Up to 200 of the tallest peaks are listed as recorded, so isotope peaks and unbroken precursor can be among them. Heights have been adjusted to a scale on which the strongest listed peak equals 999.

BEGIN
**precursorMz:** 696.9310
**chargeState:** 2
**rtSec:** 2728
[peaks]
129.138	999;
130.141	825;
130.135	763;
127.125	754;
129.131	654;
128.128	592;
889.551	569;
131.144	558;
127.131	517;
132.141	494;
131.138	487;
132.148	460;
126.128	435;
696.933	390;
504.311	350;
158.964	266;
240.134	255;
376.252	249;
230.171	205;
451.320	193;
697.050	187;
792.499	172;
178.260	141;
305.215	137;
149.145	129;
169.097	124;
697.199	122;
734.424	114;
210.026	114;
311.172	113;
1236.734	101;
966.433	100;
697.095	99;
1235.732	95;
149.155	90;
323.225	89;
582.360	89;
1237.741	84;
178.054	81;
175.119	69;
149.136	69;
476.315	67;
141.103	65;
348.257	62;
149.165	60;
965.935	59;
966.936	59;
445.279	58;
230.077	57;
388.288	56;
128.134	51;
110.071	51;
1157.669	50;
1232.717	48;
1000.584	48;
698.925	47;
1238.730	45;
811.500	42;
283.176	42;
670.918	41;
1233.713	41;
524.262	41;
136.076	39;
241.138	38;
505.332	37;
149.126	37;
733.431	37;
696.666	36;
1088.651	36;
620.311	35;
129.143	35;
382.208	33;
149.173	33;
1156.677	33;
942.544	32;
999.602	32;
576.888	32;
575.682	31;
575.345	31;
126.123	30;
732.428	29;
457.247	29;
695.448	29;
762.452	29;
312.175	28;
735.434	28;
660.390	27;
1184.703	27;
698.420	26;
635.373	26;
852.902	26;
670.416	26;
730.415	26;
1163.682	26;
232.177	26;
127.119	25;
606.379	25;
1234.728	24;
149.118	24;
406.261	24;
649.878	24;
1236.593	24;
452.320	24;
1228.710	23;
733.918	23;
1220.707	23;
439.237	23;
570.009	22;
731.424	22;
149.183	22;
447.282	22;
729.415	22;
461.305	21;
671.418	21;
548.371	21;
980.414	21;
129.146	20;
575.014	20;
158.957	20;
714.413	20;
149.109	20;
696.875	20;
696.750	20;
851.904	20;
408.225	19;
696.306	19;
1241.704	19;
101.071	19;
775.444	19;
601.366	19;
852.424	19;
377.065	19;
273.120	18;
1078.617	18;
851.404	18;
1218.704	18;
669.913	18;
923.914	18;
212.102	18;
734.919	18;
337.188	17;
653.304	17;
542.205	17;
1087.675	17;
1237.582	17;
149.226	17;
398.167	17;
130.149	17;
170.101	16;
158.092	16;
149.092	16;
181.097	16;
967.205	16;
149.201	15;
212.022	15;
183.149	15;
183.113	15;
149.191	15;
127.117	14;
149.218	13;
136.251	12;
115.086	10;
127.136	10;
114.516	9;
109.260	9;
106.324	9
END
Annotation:
y1: 451.320
y2: 582.360
y4: 792.499
y5: 889.551
y5^2+: 445.279
b1: 376.252
b2: 504.311
b3: 601.366
b5: 811.500
b6: 942.544
y6-NH3: 1000.584
a1: 348.257
a2: 476.315
prec^2+: 696.933
int(PPLM): 439.237
immonium Q: 101.071
intact tag: 305.215
tag reporter: 126.123
tag reporter: 126.128
tag reporter: 127.119
tag reporter: 127.125
tag reporter: 127.131
tag reporter: 127.136
tag reporter: 128.128
tag reporter: 128.134
tag reporter: 129.131
tag reporter: 129.138
tag reporter: 129.143
tag reporter: 129.146
tag reporter: 130.135
tag reporter: 130.141
tag reporter: 131.138
tag reporter: 131.144
tag reporter: 132.141
tag reporter: 132.148
y1 isotope: 452.320
Candidates:
1) (tmtpro)-AQPPLMK(tmtpro) | 0.95
Mods: a TMTpro tag on the N-terminus and a TMTpro tag on K7 | Molecular formula: C51[13C]14H111N11[15N]4O15S | Monoisotopic mass: 1391.8456 Da | Order taken from the database: P4-L5

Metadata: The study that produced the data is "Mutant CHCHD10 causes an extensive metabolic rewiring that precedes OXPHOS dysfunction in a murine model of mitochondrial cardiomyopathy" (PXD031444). The sample derives from Mus musculus. Sample details: material: heart. The enzyme used for digestion was trypsin. Mass spectrometer: Orbitrap Fusion Lumos. Fragmentation method: HCD.